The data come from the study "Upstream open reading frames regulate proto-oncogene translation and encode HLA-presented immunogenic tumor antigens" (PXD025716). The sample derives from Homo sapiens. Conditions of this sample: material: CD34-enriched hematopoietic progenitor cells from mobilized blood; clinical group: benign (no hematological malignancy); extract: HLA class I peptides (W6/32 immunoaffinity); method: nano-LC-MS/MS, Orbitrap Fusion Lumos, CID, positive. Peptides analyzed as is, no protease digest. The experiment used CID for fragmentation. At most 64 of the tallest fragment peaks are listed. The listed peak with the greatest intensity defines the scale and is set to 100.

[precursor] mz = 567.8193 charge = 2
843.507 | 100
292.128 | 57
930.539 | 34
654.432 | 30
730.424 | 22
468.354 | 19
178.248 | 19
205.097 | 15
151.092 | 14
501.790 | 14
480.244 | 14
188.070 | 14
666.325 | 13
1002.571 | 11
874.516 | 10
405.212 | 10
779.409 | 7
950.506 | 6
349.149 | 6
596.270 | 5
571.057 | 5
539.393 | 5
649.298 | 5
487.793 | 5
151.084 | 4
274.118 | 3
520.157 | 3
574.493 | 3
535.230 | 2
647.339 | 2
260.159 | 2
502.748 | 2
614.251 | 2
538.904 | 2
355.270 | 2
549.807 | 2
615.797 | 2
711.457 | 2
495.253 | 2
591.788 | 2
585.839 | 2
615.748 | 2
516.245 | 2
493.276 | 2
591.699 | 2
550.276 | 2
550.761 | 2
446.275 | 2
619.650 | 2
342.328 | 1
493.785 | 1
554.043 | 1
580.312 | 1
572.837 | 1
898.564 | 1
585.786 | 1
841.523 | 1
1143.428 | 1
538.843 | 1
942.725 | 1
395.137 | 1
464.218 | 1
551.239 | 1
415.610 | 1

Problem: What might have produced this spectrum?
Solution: ALFRELISW (99%)

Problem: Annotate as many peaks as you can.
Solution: 205.097: y1 | 292.128: y2 | 405.212: y3 | 647.339: y5 | 950.506: y7 | 730.424: b6 | 843.507: b7 | 930.539: b8 | 274.118: y2-H2O
Another precursor seems to contribute: KLLLWGYQL, 2+, precursor 567.34. Ions: 260.159: y2 | 355.270: b3 | 468.354: b4 | 480.244: y4 | 654.432: b5 | 666.325: y5 | 711.457: b6 | 779.409: y6 | 874.516: b7 | 1002.571: b8